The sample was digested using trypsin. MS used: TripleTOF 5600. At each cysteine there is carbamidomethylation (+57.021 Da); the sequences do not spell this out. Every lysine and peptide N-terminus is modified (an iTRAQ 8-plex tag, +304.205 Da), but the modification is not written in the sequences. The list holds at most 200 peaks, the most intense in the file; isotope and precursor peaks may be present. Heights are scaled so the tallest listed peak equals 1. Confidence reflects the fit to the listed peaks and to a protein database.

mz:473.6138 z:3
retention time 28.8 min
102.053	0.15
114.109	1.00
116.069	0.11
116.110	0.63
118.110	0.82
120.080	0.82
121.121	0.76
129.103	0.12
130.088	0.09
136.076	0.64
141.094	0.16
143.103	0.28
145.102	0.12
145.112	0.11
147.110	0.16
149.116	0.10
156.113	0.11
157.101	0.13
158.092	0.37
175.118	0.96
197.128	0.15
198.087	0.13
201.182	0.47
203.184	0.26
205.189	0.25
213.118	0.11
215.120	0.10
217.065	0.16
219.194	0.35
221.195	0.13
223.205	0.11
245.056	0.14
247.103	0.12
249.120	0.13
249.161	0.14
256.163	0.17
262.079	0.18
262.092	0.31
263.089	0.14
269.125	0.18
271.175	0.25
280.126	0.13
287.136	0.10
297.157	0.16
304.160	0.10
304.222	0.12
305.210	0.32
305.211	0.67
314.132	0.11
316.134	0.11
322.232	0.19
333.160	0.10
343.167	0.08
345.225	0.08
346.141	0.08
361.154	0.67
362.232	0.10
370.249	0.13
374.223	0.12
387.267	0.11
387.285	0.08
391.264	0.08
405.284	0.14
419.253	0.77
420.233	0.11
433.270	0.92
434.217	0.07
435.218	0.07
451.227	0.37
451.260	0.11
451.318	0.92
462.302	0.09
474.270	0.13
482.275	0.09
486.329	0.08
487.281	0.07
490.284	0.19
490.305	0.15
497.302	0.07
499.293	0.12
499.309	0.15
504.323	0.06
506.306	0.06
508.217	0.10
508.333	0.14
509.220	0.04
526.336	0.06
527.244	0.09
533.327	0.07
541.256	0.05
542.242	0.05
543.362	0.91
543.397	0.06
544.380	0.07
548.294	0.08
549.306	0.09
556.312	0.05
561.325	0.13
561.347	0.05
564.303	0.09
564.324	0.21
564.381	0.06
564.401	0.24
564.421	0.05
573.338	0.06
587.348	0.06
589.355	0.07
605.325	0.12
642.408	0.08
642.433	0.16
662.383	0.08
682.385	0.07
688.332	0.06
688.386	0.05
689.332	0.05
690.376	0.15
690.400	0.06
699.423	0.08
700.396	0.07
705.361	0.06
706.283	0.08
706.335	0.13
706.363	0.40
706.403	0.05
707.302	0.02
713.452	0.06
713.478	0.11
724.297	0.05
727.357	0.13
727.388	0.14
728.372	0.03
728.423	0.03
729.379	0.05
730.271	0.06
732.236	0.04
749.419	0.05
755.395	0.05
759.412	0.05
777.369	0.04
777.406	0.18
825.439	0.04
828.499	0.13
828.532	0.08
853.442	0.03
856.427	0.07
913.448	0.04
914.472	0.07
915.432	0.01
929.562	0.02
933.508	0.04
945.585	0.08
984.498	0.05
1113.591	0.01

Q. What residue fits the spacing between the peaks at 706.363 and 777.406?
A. Observed difference: 71.043. Matching residue: alanine (A). Residue mass: 71.037.

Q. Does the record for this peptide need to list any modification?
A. No reportable modification.

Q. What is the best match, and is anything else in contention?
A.
1. NATDAVGVVLR 0.99

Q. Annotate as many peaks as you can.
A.
  114.11 reporter
  175.12 y1
  543.36 y5
  118.11 reporter
  419.25 b1
  121.12 reporter
  305.21 tag ion
  116.11 reporter
  706.36 b4
  158.09 y1-NH3
  271.18 y2-NH3
  490.28 b2
  777.41 b5
  256.16 int(VGV)
  642.43 y6
  828.50 y8
  370.25 y3-NH3
  713.48 y7
  387.27 y3
  462.30 a2
  391.26 a1
  526.34 y5-NH3
  573.34 b3-H2O
  933.51 b7

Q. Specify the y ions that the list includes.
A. y1, y3, y5, y6, y7 and y8.

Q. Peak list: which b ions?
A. b1, b2, b4, b5 and b7.